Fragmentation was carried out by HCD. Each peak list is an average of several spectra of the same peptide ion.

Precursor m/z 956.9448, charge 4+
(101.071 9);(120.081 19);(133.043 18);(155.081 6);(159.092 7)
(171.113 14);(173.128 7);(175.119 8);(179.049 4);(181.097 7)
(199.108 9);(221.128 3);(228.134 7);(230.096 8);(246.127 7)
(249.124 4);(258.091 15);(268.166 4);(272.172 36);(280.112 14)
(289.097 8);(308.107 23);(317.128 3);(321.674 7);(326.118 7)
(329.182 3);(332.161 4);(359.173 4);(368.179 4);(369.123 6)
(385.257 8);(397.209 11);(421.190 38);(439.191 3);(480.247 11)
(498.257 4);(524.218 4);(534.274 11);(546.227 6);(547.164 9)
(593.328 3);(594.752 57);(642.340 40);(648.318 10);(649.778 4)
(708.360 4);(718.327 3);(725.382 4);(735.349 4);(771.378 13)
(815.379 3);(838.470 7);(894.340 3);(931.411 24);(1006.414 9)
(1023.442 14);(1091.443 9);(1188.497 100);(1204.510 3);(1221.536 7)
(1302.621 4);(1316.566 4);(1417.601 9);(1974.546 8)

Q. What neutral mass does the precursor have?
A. 3823.750 Da; that is (m/z − 1.00728) times 4.

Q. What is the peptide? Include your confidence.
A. C[Carbamidomethyl]FLLNSC[Carbamidomethyl]QPTPGLETLNLTTFTQPC[Carbamidomethyl]C[Carbamidomethyl]EPC[Carbamidomethyl]LPR (prob. 99%)

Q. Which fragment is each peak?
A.
m/z 101.071: imm(Q)
m/z 120.081: imm(F)
m/z 133.043: a1
m/z 155.081: internal PG
m/z 171.113: internal GL
m/z 175.119: y1
m/z 181.097: internal PT-H2O
m/z 199.108: internal PT
m/z 221.128: internal TF-CO
m/z 228.134: internal LN
m/z 230.096: internal PC[Carbamidomethyl]-CO
m/z 249.124: internal TF
m/z 258.091: internal PC[Carbamidomethyl]
m/z 268.166: internal PGL
m/z 272.172: y2
m/z 280.112: a2
m/z 289.097: internal C[Carbamidomethyl]Q
m/z 308.107: b2
m/z 321.674: y5²⁺
m/z 329.182: internal TLN
m/z 385.257: y3
m/z 397.209: internal PGLE
m/z 421.190: b3
m/z 498.257: internal PGLET
m/z 534.274: b4
m/z 546.227: y8²⁺
m/z 547.164: internal PC[Carbamidomethyl]C[Carbamidomethyl]E
m/z 594.752: y9²⁺
m/z 642.340: y5
m/z 648.318: b5
m/z 649.778: y10-H2O²⁺
m/z 718.327: b6-NH3
m/z 735.349: b6
m/z 771.378: y6
m/z 931.411: y7
m/z 1006.414: b8-NH3
m/z 1023.442: b8
m/z 1091.443: y8
m/z 1188.497: y9
m/z 1204.510: b10-NH3
m/z 1221.536: b10
m/z 1302.621: y22²⁺
m/z 1316.566: y10
m/z 1417.601: y11

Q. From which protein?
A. Keratin-associated protein 3-2 (KRTAP3-2, Q9BYR7), residues 65 to 96 (other genes whose proteins hold it: 1).

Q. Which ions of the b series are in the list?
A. b2, b3, b4, b5, b6, b8 and b10.

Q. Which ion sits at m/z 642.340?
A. Peak m/z 642.340 -> y5: the last 5 residues (PCLPR), charge 1+.